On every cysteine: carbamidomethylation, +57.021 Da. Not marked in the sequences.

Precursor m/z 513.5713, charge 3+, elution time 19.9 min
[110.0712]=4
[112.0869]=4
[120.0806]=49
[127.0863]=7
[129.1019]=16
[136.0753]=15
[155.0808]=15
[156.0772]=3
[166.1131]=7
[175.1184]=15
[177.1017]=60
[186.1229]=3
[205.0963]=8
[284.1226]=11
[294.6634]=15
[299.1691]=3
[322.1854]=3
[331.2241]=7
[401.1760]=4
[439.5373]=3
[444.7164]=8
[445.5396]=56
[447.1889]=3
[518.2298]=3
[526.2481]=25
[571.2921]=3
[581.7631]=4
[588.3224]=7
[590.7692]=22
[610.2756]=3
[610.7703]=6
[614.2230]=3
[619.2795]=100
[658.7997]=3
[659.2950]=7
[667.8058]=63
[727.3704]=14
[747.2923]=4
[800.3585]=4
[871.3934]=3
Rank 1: GFPGEYANDQERR
Posterior probability: 0.99
Modified residues: none
Calculated mass: 1537.6910 Da
Precursor error: +0.7 ppm
Bond coverage: 8 of 12
Neutral mass: 1537.692 Da
Explained peaks:
619.2795 y10^2
667.8058 y11^2
177.1017 a2
445.5396 y11^3
120.0806 immonium F
526.2481 y8^2
590.7692 y9^2
175.1184 y1
136.0753 immonium Y
155.0808 PG internal
294.6634 y4^2
284.1226 PGE internal
205.0963 b2
444.7164 y7^2
588.3224 y4
166.1131 y2^2
659.2950 y11-17^2
127.0863 PG-28 internal
610.7703 y10-17^2
581.7631 y9-18^2
112.0869 immonium R-17
800.3585 y6-17
447.1889 PGEY internal
658.7997 y11-18^2
871.3934 y7-17
571.2921 y4-17
610.2756 y10-18^2

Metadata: The sample material stems from Homo sapiens. Experimental condition: material: urine; clinical group: healthy; extract: protein fraction (ultrafiltration retentate, digested); fraction: fraction 6; method: LC-MS/MS, Q Exactive. Fragmentation was carried out by HCD.